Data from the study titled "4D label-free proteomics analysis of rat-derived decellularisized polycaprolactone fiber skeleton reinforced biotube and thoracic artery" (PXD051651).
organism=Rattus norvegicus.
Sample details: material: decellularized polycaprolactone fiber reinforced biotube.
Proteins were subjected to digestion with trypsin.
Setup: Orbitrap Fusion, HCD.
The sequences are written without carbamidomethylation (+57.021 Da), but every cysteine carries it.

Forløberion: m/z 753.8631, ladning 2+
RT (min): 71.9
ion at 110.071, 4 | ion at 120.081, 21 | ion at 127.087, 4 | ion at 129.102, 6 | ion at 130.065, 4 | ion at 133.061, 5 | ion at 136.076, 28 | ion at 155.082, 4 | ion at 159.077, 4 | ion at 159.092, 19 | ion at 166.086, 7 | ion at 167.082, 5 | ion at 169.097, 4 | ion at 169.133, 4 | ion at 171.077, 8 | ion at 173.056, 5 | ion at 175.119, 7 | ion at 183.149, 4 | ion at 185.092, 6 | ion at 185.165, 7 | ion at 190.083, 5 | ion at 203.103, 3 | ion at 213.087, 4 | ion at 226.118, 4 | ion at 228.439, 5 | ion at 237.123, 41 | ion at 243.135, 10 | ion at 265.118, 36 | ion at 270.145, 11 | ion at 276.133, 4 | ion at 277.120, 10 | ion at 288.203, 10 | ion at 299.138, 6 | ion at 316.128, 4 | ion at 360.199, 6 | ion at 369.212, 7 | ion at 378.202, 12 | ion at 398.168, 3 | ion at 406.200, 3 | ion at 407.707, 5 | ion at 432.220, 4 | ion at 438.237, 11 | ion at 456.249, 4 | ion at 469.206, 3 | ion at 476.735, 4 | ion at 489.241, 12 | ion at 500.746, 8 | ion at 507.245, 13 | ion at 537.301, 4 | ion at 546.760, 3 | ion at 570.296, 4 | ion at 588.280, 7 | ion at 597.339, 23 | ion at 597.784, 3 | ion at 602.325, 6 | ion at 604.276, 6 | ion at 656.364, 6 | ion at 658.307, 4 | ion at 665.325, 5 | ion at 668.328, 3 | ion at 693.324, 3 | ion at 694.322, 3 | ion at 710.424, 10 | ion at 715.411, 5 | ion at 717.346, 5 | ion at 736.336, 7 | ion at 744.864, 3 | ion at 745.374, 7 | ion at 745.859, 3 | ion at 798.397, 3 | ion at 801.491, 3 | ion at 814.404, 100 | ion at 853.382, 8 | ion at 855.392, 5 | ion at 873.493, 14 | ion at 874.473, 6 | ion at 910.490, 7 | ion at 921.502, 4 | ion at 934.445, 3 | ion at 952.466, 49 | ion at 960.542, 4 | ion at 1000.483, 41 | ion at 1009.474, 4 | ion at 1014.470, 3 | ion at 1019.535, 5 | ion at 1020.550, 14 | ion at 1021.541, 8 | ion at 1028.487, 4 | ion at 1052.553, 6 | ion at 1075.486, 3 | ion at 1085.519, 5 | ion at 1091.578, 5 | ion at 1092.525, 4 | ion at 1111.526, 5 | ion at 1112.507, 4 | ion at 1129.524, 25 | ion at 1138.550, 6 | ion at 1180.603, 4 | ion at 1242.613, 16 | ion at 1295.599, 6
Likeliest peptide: TYLEWPLDEGQR - confident, 99%
Mods: none
Molecular formula: C68H99N17O22
Precursor error: -2.3 ppm
Backbone bonds with an ion: 8 of 11
From protein: Toll-like receptor 2 (Tlr2, A0ABK0LEB1)
Location: 807-818
Protein's organism: Rattus norvegicus
Residues whose order the peaks leave open: T1-Y2, L7-D8, G10-Q11
Peaks accounted for: 136.076 [Y immonium], 159.092 [W immonium], 175.119 [y1], 237.123 [a2], 243.135 [LE internal], 265.118 [b2], 316.128 [EW internal], 360.199 [y3], 378.202 [b3], 406.200 [YLE internal], 407.707 [y7++], 489.241 [y4], 500.746 [y8++], 507.245 [b4], 665.325 [a5], 693.324 [b5], 717.346 [y6], 744.864 [precursor-H2O++], 814.404 [y7], 1000.483 [y8], 1111.526 [y9-H2O], 1112.507 [y9-NH3], 1129.524 [y9], 1242.613 [y10]